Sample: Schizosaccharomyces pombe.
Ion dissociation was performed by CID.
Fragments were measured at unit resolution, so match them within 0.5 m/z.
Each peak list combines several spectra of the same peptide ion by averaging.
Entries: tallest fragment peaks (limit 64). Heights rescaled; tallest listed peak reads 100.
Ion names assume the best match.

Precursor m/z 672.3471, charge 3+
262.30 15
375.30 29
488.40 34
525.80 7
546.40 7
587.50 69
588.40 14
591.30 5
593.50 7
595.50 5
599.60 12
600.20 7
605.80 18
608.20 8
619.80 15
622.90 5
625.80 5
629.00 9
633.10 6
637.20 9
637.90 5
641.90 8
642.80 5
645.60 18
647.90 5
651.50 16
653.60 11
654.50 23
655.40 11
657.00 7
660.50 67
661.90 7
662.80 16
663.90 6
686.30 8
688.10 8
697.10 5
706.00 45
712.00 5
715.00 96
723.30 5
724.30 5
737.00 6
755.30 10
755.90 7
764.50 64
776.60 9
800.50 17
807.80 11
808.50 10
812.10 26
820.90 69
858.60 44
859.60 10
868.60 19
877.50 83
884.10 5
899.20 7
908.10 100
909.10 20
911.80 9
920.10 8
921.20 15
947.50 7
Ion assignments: 262.30 (y2 +SR); 375.30 (y3 +I); 488.40 (y4 +L); 587.50 (y5 +V); 686.30 (y6 +V); 800.50 (y7 +N); 947.50 (y8 +F); 546.40 (y10 2+ +SG); 619.80 (y11 2+ +M(+15.99)); 712.00 (y13 2+ +LA); 593.50 (b5); 715.00 (b13 2+); 764.50 (b14 2+ +V); 820.90 (b15 2+ +L); 877.50 (b16 2+ +I); 921.20 (b17 2+ +S); 599.60 (b11-H2O 2+); 706.00 (b13-H2O 2+); 812.10 (b15-H2O 2+); 868.60 (b16-H2O 2+); 588.40 (y5 isotope)
Best match: EYATQLAM(+15.99)SGFNVVLISR
Estimated probability: 99%
PTMs: oxidation on M8 | Elemental formula: C89H143N23O28S | Bonds covered: 11 of 17 | Residues whose order the peaks leave open: E1-Q5, L6-A7, S9-G10